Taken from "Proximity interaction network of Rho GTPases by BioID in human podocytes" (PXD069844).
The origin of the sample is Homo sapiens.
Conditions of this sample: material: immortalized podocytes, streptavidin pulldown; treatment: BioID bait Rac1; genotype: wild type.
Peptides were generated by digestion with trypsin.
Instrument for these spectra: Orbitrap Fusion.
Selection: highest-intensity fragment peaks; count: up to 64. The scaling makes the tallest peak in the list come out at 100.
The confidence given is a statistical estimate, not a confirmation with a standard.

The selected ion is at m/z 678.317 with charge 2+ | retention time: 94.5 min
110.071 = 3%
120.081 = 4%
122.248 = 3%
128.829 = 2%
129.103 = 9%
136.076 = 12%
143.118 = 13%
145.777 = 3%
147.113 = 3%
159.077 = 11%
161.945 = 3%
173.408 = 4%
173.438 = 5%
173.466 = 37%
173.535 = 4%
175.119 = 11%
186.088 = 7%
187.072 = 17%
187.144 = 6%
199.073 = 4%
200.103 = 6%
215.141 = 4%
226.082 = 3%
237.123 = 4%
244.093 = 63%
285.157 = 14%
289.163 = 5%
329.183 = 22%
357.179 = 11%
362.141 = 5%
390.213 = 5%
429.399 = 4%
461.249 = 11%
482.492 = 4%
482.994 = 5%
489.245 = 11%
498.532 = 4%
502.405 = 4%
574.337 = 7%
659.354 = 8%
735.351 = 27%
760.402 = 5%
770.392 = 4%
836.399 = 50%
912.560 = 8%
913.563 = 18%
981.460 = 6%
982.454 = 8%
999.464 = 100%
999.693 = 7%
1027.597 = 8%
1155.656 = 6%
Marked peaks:
999.46	y8
244.09	b3
836.40	y7
735.35	y6
329.18	a4
187.07	b2
136.08	Y immonium
175.12	y1
159.08	a2
461.25	y4
357.18	b4
574.34	y5
981.46	y8-H2O
289.16	y2
390.21	y3
226.08	b3-H2O
Sequence: DAGIYTC[+58.0055]IATNR [0.99]
Modifications: carboxymethylation on C7 | Calculated monoisotopic mass: 1354.6187 Da | Matched intensity: 60% | Bond coverage: 10 of 11 | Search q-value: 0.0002 | Species: Homo sapiens | Measured neutral mass: 1354.619 Da | Order not shown by the fragments: D1-A2